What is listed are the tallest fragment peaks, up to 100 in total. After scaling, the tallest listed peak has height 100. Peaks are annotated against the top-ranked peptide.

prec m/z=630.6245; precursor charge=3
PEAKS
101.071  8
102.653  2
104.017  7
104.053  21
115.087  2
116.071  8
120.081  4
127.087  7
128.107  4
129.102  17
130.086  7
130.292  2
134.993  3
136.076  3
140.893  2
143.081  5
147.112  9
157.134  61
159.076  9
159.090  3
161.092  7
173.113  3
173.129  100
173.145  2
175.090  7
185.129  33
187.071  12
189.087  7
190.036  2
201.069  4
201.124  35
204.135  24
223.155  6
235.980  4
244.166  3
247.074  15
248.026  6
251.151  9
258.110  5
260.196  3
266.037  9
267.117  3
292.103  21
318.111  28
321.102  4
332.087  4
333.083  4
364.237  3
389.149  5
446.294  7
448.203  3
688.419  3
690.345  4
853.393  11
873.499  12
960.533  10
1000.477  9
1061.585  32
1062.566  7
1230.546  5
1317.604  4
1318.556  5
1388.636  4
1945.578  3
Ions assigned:
mz,ion
157.134,a2
185.129,b2
318.111,int. AMD
204.135,y2
104.053,immonium M
129.102,y1-H2O
853.393,y7
1000.477,y8
147.112,y1
130.086,y1-NH3
258.110,int. DAA
1230.546,y10
389.149,int. AMDA
690.345,y6
1388.636,y12
120.081,immonium F
1317.604,y11
136.076,immonium Y
448.203,y4
Best match: LAMDAASSE[Methyl]FYNKEDGK
Confidence in the match: strong, 85%
Mods: methylation on E9; Elemental formula: C81H124N20O30S; Calculated monoisotopic mass: 1888.8513 Da; Precursor mass error: +0.2 ppm; Matched intensity: 38%; Cleavages seen: 10 of 16; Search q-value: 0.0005; Source protein: Enolase (eno, P37869); Position in protein: 239-255; Stretches of unproven order: L1-A2, M3-A5, S8-E9, N12-K13, E14-D15

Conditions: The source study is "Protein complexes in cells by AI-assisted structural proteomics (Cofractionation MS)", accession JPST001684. This sample is of Bacillus subtilis subsp. subtilis str. 168 origin. Enzymatic digestion was performed using trypsin. The spectra were recorded on Q Exactive.